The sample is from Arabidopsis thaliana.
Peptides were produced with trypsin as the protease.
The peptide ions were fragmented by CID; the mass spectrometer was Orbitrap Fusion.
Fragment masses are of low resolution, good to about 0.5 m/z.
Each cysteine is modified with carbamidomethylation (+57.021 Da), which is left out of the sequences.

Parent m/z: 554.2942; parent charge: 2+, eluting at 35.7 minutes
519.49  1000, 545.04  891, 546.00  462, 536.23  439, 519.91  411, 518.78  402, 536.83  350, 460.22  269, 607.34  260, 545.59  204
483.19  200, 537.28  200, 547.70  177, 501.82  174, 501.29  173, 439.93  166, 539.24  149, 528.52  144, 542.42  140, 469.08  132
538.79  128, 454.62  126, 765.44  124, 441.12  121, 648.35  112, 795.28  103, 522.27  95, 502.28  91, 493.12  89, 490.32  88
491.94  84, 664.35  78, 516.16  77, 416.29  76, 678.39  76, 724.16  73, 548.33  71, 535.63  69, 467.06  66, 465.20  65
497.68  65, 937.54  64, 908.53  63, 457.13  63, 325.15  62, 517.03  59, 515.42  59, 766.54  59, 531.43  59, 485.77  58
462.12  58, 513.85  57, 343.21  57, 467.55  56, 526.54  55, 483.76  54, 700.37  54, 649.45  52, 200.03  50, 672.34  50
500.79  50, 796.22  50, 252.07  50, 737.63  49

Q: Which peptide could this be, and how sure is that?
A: AVTASAFPSTR (confident, 99%)

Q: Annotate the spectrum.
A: b4-H2O+ 325.15, b4+ 343.21, y4+ 460.22, b6-H2O+ 483.19, b6+ 501.29, y10++ 518.78, precursor-H2O++ 545.04, y5+ 607.34, b7+ 648.35, b7+ 13C 649.45, y6+ 678.39, y7+ 765.44, y7+ 13C 766.54, y9+ 937.54

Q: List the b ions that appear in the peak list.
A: b4, b6 and b7.